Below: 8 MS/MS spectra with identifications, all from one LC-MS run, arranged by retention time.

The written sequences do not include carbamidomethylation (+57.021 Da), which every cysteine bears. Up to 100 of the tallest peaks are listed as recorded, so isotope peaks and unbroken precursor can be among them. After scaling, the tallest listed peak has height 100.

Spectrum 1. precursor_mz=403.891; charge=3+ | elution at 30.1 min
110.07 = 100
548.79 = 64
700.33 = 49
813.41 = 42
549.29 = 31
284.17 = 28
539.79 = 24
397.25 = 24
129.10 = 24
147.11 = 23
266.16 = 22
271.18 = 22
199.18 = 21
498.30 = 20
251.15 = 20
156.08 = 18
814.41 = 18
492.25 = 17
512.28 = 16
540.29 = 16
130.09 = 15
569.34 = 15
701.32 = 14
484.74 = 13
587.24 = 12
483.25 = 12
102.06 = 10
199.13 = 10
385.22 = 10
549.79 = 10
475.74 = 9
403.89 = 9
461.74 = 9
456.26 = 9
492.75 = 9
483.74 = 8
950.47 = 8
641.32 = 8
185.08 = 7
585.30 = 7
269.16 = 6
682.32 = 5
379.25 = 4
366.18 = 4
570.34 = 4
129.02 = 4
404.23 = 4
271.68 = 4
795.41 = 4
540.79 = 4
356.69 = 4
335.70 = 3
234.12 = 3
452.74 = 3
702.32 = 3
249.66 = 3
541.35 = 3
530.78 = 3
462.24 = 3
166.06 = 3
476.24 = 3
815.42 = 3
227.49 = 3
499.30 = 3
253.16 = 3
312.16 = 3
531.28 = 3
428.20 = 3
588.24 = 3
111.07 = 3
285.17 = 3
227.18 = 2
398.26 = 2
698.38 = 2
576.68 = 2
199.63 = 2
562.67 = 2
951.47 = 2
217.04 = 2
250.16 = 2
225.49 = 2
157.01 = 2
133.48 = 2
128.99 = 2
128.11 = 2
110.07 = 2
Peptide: LLRDAEDLHK, secure
Monoisotopic mass: 1208.6513 Da | Measured neutral mass: 1208.651 Da
Annotation:
  102.06 immonium E
  110.07 immonium H
  111.07 immonium H 13C
  129.10 y(1)-H2O
  130.09 y(1)-NH3
  147.11 y(1)
  199.13 y(3)(2+)
  199.18 a(2)
  199.63 y(3)(2+) 13C
  227.18 b(2)
  249.66 b(4)(2+)
  250.16 b(4)(2+) 13C
  251.15 internal-LH
  266.16 y(2)-H2O
  284.17 y(2)
  285.17 y(2) 13C
  312.16 y(5)-H2O(2+)
  356.69 y(6)(2+)
  366.18 internal-DLH
  379.25 y(3)-H2O
  385.22 internal-LRD
  397.25 y(3)
  398.26 y(3) 13C
  403.89 precursor(3+)
  404.23 precursor(3+) 13C
  456.26 internal-LRDA
  483.25 y(8)-H2O(2+)
  483.74 y(8)-H2O(2+) 13C
  492.25 y(8)(2+)
  492.75 y(8)(2+) 13C
  498.30 b(4)
  499.30 b(4) 13C
  512.28 y(4)
  539.79 y(9)-H2O(2+)
  540.29 y(9)-H2O(2+) 13C
  540.79 y(9)-H2O(2+) 13C2
  541.35 a(5)
  548.79 y(9)(2+)
  549.29 y(9)(2+) 13C
  549.79 y(9)(2+) 13C2
  569.34 b(5)
  641.32 y(5)
  698.38 b(6)
  813.41 b(7)
  814.41 b(7) 13C

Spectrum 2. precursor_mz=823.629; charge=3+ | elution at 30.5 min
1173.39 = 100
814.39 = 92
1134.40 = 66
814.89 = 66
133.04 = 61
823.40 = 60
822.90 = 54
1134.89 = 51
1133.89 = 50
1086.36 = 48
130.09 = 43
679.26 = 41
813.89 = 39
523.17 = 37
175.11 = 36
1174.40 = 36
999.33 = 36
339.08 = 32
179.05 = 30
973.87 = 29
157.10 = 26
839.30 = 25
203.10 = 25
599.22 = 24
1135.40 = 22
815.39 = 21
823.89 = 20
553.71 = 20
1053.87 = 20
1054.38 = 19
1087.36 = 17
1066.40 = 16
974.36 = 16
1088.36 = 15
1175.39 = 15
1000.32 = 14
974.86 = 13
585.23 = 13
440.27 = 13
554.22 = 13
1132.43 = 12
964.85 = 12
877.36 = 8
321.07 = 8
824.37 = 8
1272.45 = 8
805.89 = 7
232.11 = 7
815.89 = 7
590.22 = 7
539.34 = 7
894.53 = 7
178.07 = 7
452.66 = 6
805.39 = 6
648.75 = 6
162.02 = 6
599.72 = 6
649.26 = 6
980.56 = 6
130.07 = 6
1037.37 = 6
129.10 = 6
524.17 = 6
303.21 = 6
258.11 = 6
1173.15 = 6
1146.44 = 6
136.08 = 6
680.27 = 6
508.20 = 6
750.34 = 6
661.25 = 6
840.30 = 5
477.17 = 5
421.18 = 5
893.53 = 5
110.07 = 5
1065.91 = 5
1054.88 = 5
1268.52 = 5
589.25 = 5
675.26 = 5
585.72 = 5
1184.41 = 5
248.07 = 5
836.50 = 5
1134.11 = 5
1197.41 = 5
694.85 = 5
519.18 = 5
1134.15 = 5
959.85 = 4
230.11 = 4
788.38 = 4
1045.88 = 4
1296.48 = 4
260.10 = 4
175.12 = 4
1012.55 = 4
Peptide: TTCCRPTCCVSSCCRPSCC, secure
Monoisotopic mass: 2467.8710 Da | Measured neutral mass: 2467.865 Da
Annotation:
  133.04 immonium C(cam)
  175.11 a(2)
  179.05 y(1)
  203.10 b(2)
  248.07 internal-SC
  321.07 y(2)-H2O
  339.08 y(2)
  477.17 internal-CCR
  523.17 b(4)
  524.17 b(4) 13C
  590.22 b(9)-H2O(2+)
  599.22 b(9)(2+)
  599.72 b(9)(2+) 13C
  648.75 b(10)(2+)
  649.26 b(10)(2+) 13C
  661.25 b(5)-H2O
  679.26 b(5)
  680.27 b(5) 13C
  839.30 y(6)
  840.30 y(6) 13C
  877.36 b(7)
  964.85 b(15)-H2O(2+)
  973.87 b(15)(2+)
  999.33 y(7)
  1000.32 y(7) 13C
  1053.87 y(16)(2+)
  1054.38 y(16)(2+) 13C
  1054.88 y(16)(2+) 13C2
  1065.91 b(17)(2+)
  1086.36 y(8)
  1087.36 y(8) 13C
  1088.36 y(8) 13C2
  1133.89 y(17)(2+)
  1134.40 y(17)(2+) 13C
  1134.89 y(17)(2+) 13C2
  1135.40 y(17)(2+) 13C3
  1173.39 y(9)
  1174.40 y(9) 13C
  1184.41 y(18)(2+)
  1197.41 b(9)
  1272.45 y(10)
  1296.48 b(10)

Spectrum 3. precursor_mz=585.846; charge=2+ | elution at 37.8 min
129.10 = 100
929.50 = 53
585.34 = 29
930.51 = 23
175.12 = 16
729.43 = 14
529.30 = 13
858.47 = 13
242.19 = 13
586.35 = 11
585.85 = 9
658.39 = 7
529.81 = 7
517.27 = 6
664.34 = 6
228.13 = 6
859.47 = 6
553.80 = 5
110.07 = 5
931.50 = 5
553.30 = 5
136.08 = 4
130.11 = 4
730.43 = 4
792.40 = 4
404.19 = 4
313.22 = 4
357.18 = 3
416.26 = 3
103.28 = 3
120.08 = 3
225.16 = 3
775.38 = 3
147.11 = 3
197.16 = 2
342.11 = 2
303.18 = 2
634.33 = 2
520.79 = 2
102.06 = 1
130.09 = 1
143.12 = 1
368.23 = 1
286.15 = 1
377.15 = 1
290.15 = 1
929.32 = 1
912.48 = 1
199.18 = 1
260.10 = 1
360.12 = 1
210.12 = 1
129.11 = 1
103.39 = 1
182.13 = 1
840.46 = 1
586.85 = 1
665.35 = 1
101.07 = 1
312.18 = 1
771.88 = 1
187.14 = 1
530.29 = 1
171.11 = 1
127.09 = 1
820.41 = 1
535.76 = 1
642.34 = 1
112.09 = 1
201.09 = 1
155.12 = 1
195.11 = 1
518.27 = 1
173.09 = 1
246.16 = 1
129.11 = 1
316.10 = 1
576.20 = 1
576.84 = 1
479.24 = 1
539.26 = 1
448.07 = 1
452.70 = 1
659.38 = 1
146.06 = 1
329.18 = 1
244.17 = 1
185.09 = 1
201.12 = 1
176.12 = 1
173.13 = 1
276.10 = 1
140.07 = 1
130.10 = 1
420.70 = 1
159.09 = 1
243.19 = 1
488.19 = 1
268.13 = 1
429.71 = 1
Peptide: LKAEAELLQR, secure
Monoisotopic mass: 1169.6768 Da | Measured neutral mass: 1169.677 Da
Annotation:
  101.07 immonium Q
  102.06 immonium E
  112.09 immonium R-NH3
  129.11 immonium R
  173.09 internal-AE-CO
  175.12 y(1)
  176.12 y(1) 13C
  201.09 internal-AE
  225.16 b(2)-NH3
  242.19 b(2)
  243.19 b(2) 13C
  286.15 y(2)-NH3
  303.18 y(2)
  313.22 b(3)
  329.18 internal-KAE
  416.26 y(3)
  520.79 y(9)-NH3(2+)
  576.84 precursor-H2O(2+)
  658.39 y(5)
  729.43 y(6)
  730.43 y(6) 13C
  840.46 y(7)-H2O
  858.47 y(7)
  859.47 y(7) 13C
  912.48 y(8)-NH3
  929.50 y(8)
  930.51 y(8) 13C
  931.50 y(8) 13C2

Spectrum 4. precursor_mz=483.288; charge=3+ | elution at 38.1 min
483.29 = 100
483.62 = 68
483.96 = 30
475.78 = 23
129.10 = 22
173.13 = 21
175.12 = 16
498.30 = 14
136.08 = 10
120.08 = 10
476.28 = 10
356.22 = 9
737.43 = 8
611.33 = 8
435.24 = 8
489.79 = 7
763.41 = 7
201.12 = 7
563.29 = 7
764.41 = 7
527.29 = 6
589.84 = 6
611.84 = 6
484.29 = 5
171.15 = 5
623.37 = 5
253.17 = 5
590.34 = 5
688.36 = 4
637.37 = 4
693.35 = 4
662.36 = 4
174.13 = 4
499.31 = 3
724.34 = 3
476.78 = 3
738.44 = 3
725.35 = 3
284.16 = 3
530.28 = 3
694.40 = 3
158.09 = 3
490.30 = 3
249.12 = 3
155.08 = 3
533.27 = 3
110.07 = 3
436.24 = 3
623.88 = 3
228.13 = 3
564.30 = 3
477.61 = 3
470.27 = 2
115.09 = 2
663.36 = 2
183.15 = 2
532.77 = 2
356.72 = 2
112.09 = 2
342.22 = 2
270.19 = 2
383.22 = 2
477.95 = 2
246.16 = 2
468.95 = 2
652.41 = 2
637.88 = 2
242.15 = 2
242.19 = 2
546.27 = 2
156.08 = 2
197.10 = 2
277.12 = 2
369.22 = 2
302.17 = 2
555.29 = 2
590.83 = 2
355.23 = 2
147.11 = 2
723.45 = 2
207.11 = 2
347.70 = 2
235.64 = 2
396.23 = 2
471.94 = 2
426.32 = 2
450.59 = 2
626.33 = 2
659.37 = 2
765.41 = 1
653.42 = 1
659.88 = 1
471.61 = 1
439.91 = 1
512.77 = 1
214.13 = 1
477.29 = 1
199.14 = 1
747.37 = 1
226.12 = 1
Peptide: LRLDGRPLGPPTR, secure
Monoisotopic mass: 1446.8419 Da | Measured neutral mass: 1446.842 Da
Annotation:
  112.09 immonium R-NH3
  158.09 y(1)-NH3
  175.12 y(1)
  235.64 y(4)(2+)
  253.17 b(2)-NH3
  270.19 b(2)
  347.70 b(6)-NH3(2+)
  356.22 b(6)(2+)
  356.72 b(6)(2+) 13C
  369.22 y(7)(2+)
  396.23 b(7)-NH3(2+)
  470.27 y(4)
  475.78 y(9)(2+)
  476.28 y(9)(2+) 13C
  476.78 y(9)(2+) 13C2
  477.61 precursor-NH3(3+)
  477.95 precursor-NH3(3+) 13C
  483.29 precursor(3+)
  483.62 precursor(3+) 13C
  483.96 precursor(3+) 13C2
  484.29 precursor(3+) 13C3
  489.79 b(9)(2+)
  490.30 b(9)(2+) 13C
  498.30 b(4)
  499.31 b(4) 13C
  527.29 y(5)
  589.84 y(11)(2+)
  590.34 y(11)(2+) 13C
  637.37 b(12)(2+)
  637.88 b(12)(2+) 13C
  659.37 y(12)-NH3(2+)
  659.88 y(12)-NH3(2+) 13C
  694.40 b(6)-NH3
  737.43 y(7)
  738.44 y(7) 13C

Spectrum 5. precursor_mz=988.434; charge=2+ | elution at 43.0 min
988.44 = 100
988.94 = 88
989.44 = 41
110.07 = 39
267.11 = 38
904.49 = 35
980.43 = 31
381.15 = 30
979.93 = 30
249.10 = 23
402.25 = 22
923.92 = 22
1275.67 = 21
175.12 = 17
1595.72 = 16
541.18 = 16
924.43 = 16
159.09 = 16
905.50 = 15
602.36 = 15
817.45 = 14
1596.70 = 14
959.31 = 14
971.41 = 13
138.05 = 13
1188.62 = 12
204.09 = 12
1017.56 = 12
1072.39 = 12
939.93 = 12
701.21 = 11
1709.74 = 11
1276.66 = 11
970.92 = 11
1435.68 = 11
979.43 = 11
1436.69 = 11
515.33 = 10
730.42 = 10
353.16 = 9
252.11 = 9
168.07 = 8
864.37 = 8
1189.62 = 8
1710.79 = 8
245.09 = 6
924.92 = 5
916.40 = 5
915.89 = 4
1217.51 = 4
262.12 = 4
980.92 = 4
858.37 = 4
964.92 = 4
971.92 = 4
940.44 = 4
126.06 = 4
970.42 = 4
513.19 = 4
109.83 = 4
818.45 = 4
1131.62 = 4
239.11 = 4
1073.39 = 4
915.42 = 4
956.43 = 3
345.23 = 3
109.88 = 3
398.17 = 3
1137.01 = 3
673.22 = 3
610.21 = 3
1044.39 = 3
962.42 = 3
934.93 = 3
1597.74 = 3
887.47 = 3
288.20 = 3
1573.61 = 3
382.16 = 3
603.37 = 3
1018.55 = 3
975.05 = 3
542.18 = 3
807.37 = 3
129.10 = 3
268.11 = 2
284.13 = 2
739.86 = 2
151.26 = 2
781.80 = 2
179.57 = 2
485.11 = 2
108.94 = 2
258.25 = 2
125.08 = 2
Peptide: [+42.0106]-SHNCCSGNISSQSLGGLR, probable
Monoisotopic mass: 1974.8636 Da | Measured neutral mass: 1974.853 Da
Annotation:
  110.07 immonium H
  175.12 y(1)
  239.11 a(2)
  249.10 b(2)-H2O
  252.11 internal-HN
  267.11 b(2)
  268.11 b(2) 13C
  288.20 y(2)
  345.23 y(3)
  353.16 a(3)
  381.15 b(3)
  382.16 b(3) 13C
  402.25 y(4)
  513.19 a(4)
  515.33 y(5)
  541.18 b(4)
  542.18 b(4) 13C
  602.36 y(6)
  603.37 y(6) 13C
  673.22 a(5)
  701.21 b(5)
  730.42 y(7)
  817.45 y(8)
  818.45 y(8) 13C
  887.47 y(9)-NH3
  904.49 y(9)
  905.50 y(9) 13C
  915.42 y(17)-NH3(2+)
  923.92 y(17)(2+)
  924.43 y(17)(2+) 13C
  959.31 b(8)
  979.43 precursor-H2O(2+)
  979.93 precursor-NH3(2+)
  980.43 precursor-NH3(2+) 13C
  980.92 precursor-NH3(2+) 13C2
  988.44 precursor(2+)
  988.94 precursor(2+) 13C
  989.44 precursor(2+) 13C2
  1017.56 y(10)
  1044.39 a(9)
  1072.39 b(9)
  1073.39 b(9) 13C
  1131.62 y(11)
  1188.62 y(12)
  1189.62 y(12) 13C
  1275.67 y(13)
  1435.68 y(14)
  1436.69 y(14) 13C
  1595.72 y(15)
  1709.74 y(16)

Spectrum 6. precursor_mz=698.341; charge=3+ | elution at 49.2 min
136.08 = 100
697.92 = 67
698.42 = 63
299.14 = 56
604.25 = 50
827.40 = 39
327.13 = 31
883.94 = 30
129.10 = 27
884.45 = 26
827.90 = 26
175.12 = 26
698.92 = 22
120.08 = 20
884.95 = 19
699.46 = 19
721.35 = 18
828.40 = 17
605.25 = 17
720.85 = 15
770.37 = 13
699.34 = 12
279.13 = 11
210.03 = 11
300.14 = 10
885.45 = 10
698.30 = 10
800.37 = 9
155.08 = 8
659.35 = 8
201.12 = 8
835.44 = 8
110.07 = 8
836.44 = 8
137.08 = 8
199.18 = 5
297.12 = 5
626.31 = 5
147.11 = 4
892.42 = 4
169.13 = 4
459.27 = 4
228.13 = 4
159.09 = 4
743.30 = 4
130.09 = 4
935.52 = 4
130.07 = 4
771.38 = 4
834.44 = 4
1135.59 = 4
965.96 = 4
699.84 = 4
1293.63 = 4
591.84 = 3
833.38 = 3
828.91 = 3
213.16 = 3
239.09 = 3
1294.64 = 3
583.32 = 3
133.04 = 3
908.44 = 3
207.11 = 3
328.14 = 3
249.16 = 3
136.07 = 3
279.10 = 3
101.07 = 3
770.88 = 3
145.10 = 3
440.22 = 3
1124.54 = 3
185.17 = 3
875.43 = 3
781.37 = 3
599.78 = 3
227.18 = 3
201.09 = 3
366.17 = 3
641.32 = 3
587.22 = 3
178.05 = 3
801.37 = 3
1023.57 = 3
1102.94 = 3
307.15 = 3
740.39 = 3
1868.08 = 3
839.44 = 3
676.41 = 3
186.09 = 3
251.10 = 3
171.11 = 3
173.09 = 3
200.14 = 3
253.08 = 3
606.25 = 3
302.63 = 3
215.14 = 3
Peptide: YYINVCRPLNPVPGCDR, secure
Monoisotopic mass: 2091.9983 Da | Measured neutral mass: 2092.001 Da
Annotation:
  133.04 immonium C(cam)
  136.08 immonium Y
  137.08 immonium Y 13C
  155.08 internal-PG
  175.12 y(1)
  200.14 internal-IN-CO
  228.13 internal-IN
  299.14 a(2)
  300.14 a(2) 13C
  302.63 y(5)(2+)
  327.13 b(2)
  328.14 b(2) 13C
  440.22 b(3)
  587.22 y(5)-NH3
  604.25 y(5)
  605.25 y(5) 13C
  720.85 y(12)(2+)
  721.35 y(12)(2+) 13C
  770.37 y(13)(2+)
  770.88 y(13)(2+) 13C
  800.37 y(7)
  801.37 y(7) 13C
  827.40 y(14)(2+)
  827.90 y(14)(2+) 13C
  828.40 y(14)(2+) 13C2
  828.91 y(14)(2+) 13C3
  875.43 y(15)-NH3(2+)
  883.94 y(15)(2+)
  884.45 y(15)(2+) 13C
  884.95 y(15)(2+) 13C2
  885.45 y(15)(2+) 13C3
  1124.54 y(10)
  1293.63 b(10)
  1294.64 b(10) 13C

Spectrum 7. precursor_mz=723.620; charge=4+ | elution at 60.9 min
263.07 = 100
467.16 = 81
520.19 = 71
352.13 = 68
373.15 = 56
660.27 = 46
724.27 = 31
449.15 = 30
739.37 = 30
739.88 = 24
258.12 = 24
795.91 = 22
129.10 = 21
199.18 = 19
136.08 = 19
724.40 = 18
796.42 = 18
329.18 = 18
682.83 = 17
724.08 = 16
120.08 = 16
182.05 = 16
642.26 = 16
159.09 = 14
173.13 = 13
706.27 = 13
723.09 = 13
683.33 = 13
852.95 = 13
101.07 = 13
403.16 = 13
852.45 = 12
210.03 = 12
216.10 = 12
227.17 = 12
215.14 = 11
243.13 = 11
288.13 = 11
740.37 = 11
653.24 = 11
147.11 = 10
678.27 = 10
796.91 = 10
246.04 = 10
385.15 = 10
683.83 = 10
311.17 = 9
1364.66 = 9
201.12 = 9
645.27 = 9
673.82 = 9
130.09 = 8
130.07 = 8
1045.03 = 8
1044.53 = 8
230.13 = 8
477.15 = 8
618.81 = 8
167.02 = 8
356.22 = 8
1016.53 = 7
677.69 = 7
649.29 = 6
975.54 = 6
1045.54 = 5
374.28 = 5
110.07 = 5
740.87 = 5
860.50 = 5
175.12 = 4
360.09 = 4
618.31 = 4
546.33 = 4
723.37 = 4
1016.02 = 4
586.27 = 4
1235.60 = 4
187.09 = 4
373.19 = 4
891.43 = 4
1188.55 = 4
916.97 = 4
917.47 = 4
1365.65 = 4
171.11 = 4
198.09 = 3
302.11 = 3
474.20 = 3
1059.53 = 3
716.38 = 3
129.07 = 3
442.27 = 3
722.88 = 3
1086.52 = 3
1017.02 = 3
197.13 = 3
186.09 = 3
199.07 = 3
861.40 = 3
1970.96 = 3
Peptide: ISQLTNM[+15.9949]GPTELLIEMEDWKGDKVK, secure
Monoisotopic mass: 2890.4456 Da | Measured neutral mass: 2890.451 Da
Annotation:
  101.07 immonium Q
  129.10 y(1)-H2O
  130.09 y(1)-NH3
  147.11 y(1)
  159.09 immonium W
  173.13 a(2)
  201.12 b(2)
  302.11 internal-M[+15.9949]GP
  311.17 b(3)-H2O
  329.18 b(3)
  356.22 internal-ELL
  374.28 y(3)
  403.16 internal-M[+15.9949]GPT
  442.27 b(4)
  546.33 y(5)
  618.31 y(10)(2+)
  673.82 y(11)-H2O(2+)
  677.69 y(17)(3+)
  682.83 y(11)(2+)
  683.33 y(11)(2+) 13C
  683.83 y(11)(2+) 13C2
  739.37 y(12)(2+)
  795.91 y(13)(2+)
  796.42 y(13)(2+) 13C
  796.91 y(13)(2+) 13C2
  852.45 y(14)(2+)
  852.95 y(14)(2+) 13C
  860.50 y(7)
  861.40 b(8)
  916.97 y(15)(2+)
  917.47 y(15)(2+) 13C
  975.54 y(8)
  1016.02 y(17)(2+)
  1016.53 y(17)(2+) 13C
  1044.53 y(18)(2+)
  1045.03 y(18)(2+) 13C
  1045.54 y(18)(2+) 13C2
  1059.53 b(10)
  1188.55 b(11)
  1235.60 y(10)
  1364.66 y(11)
  1365.65 y(11) 13C

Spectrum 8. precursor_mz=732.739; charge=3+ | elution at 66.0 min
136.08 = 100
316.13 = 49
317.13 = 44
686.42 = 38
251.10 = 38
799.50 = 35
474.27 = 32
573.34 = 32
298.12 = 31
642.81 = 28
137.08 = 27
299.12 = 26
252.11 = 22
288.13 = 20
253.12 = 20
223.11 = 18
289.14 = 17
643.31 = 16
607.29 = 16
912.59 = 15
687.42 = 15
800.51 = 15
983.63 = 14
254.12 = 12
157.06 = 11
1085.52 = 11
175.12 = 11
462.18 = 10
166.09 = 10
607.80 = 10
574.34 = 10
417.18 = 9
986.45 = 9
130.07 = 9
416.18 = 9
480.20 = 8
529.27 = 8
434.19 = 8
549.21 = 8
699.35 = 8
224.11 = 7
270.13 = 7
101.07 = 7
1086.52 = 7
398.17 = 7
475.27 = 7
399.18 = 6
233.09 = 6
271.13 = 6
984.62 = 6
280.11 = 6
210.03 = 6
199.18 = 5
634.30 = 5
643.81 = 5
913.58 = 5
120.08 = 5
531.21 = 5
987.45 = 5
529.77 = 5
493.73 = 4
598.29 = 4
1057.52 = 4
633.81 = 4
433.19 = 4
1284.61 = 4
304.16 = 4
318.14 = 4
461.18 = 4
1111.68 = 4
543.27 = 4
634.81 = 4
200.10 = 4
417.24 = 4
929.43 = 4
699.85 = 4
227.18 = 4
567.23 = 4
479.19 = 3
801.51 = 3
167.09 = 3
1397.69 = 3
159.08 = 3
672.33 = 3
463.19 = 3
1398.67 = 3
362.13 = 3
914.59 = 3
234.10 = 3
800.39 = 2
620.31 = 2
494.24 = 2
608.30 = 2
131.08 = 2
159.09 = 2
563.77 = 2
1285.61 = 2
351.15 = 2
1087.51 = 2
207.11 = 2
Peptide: ASEDLRQEGVQALILVGLER, secure
Monoisotopic mass: 2195.1910 Da | Measured neutral mass: 2195.195 Da
Annotation:
  101.07 immonium Q
  131.08 a(2)
  159.08 b(2)
  175.12 y(1)
  304.16 y(2)
  417.24 y(3)
  474.27 y(4)
  475.27 y(4) 13C
  493.73 b(9)(2+)
  494.24 b(9)(2+) 13C
  543.27 b(10)(2+)
  573.34 y(5)
  574.34 y(5) 13C
  598.29 b(11)-H2O(2+)
  607.29 b(11)(2+)
  607.80 b(11)(2+) 13C
  608.30 b(11)(2+) 13C2
  633.81 b(12)-H2O(2+)
  634.30 b(12)-NH3(2+)
  642.81 b(12)(2+)
  643.31 b(12)(2+) 13C
  643.81 b(12)(2+) 13C2
  672.33 b(6)
  686.42 y(6)
  687.42 y(6) 13C
  699.35 b(13)(2+)
  699.85 b(13)(2+) 13C
  799.50 y(7)
  800.39 b(7)
  800.51 y(7) 13C
  801.51 y(7) 13C2
  912.59 y(8)
  929.43 b(8)
  983.63 y(9)
  984.62 y(9) 13C
  986.45 b(9)
  987.45 b(9) 13C
  1085.52 b(10)
  1086.52 b(10) 13C
  1111.68 y(10)
  1284.61 b(12)
  1285.61 b(12) 13C
  1397.69 b(13)

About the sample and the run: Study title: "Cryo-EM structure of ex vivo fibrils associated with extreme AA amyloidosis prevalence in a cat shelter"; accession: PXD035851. Taxon: Felis catus. Experimental condition: strain: domestic short hair; material: kidney; health: AA amyloidosis with renal failure; setting: animal shelter. Enzyme used for proteolysis: trypsin. MS2 spectra: HCD, acquired on Q Exactive.